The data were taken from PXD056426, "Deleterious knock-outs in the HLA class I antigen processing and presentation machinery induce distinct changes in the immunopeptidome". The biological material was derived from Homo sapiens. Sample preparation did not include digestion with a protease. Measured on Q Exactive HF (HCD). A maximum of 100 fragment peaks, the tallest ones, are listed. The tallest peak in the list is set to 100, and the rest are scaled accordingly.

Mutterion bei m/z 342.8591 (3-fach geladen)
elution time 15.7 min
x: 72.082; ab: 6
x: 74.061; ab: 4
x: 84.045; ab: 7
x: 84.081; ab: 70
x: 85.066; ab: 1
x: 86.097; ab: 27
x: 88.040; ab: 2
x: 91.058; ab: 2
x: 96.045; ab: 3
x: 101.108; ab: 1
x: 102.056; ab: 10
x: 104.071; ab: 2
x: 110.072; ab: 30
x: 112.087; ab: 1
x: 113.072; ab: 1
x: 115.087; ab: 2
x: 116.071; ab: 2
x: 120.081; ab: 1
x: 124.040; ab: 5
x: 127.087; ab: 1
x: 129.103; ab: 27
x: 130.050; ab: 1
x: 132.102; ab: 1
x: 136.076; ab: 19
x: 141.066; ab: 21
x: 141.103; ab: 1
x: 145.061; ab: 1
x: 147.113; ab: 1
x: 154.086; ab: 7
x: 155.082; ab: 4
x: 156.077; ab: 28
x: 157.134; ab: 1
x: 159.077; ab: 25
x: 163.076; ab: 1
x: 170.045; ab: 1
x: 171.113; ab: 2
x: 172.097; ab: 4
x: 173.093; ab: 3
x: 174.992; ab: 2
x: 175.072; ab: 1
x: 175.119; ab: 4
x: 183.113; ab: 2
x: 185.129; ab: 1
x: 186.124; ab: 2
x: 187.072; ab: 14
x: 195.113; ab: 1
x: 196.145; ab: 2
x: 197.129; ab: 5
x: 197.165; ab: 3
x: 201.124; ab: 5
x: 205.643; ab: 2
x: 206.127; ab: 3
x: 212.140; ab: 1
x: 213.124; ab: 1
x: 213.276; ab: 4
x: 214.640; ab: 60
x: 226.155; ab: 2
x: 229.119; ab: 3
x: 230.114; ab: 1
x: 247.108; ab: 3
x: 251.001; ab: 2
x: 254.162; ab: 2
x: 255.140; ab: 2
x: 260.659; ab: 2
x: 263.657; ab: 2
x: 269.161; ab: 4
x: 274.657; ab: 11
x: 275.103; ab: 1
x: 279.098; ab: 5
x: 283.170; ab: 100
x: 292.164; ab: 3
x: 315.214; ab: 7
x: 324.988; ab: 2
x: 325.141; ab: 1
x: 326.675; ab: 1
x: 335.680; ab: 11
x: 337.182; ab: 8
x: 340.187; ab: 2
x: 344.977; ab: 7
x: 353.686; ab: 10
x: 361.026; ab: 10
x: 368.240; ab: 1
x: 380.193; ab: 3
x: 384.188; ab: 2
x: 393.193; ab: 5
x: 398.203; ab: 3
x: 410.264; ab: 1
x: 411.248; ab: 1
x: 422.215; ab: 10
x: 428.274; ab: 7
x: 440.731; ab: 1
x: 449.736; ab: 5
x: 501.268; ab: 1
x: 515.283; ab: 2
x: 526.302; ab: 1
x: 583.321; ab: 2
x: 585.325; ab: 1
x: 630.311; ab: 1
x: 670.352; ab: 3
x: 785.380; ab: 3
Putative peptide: KLDSGKELH
Confidence in the match: almost certain
Other contenders: none
Mods: none | Monoisotopic mass: 1025.5506 Da | Precursor error: +4.8 ppm | Cleavages seen: 8 of 8 | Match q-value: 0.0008 | Precursor neutral mass: 1025.555 Da | Order not shown by the fragments: none
Assignments:
84.045 Imm-E-H2O
84.081 Imm-K-NH3
86.097 Imm-L/I
88.040 Imm-D
101.108 a1+
102.056 Imm-E
110.072 Imm-H
156.077 y1+
255.140 y4-NH3++
269.161 y2+
292.164 y5++
326.675 y6-H2O++
335.680 y6++
337.182 prec-NH3+++
340.187 b3-NH3+
380.193 y3-H2O+
384.188 y7-H2O++
393.193 y7++
398.203 y3+
440.731 y8-H2O++
449.736 y8++
501.268 b5+
526.302 y4+
583.321 y5+
670.352 y6+
785.380 y7+